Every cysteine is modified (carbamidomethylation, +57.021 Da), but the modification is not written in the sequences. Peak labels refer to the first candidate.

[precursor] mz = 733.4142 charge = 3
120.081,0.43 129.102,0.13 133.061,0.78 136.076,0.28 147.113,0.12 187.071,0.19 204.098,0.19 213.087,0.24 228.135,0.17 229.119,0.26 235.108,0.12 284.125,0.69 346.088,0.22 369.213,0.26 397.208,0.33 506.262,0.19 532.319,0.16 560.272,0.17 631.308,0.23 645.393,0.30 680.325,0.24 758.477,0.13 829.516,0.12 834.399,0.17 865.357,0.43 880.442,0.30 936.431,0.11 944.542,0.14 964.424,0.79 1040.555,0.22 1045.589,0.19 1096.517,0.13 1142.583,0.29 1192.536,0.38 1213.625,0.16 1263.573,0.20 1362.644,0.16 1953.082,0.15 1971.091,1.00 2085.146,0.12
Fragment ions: 147.113 (y1), 645.393 (y6), 758.477 (y7), 829.516 (y8), 944.542 (y9), 1045.589 (y10), 1971.091 (y18), 2085.146 (y19), 228.135 (b2), 1040.555 (b9), 129.102 (y1-H2O), 1953.082 (y18-H2O), 120.081 (Imm-F)
Suggested sequence: INPERPFSVLTDAILSGQIK (99%)
Chemical formula: C99H164N26O30 | Intensity explained: 30% | Bond coverage: 9 of 19 | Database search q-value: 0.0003 | Neutral mass: 2197.221 Da

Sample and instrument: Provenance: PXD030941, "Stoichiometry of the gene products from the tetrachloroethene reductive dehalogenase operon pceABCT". The protein sample was treated with trypsin for digestion. Run on Orbitrap Exploris 480.